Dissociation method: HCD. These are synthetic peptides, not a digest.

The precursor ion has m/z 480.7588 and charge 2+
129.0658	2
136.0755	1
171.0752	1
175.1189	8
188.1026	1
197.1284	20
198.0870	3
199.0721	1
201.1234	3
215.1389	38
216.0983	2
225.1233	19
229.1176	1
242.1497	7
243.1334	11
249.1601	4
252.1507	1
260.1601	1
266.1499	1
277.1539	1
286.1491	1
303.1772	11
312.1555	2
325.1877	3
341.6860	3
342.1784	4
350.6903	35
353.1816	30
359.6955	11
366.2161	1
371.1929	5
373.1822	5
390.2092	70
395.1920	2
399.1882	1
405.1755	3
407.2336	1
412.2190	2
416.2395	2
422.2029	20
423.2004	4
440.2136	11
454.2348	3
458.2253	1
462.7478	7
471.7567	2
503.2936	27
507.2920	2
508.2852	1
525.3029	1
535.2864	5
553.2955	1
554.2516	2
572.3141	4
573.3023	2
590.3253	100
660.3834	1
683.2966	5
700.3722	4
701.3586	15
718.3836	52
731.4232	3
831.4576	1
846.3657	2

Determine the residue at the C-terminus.
Arginine, i.e. R.

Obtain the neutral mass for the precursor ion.
959.503 Da, obtained as 2 × (m/z − 1.00728).

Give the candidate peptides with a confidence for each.
ELQSLSQR (99%)

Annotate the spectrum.
175.1189 = y1, 188.1026 = int. QS-CO, 198.0870 = int. QS-H2O, 201.1234 = int. SL, 215.1389 = a2, 216.0983 = int. QS, 225.1233 = b2-H2O, 242.1497 = int. LQ, 243.1334 = b2, 252.1507 = y4^2, 286.1491 = y2-NH3, 303.1772 = y2, 350.6903 = y6-H2O^2, 353.1816 = b3-H2O, 359.6955 = y6^2, 371.1929 = b3, 373.1822 = y3-NH3, 390.2092 = y3, 407.2336 = y7-H2O^2, 416.2395 = y7^2, 440.2136 = b4-H2O, 458.2253 = b4, 471.7567 = prec-H2O^2, 503.2936 = y4, 553.2955 = b5-H2O, 572.3141 = y5-H2O, 573.3023 = y5-NH3, 590.3253 = y5, 700.3722 = y6-H2O, 701.3586 = y6-NH3, 718.3836 = y6

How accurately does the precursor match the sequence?
Using the theoretical m/z of 480.7591, one obtains an error of -0.6 ppm.

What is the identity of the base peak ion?
The m/z 590.3253 peak is y5, meaning the last 5 residues (SLSQR), charge 1+.

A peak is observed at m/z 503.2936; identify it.
The signal at m/z 503.2936 corresponds to y4, namely the last 4 residues (LSQR), charge 1+.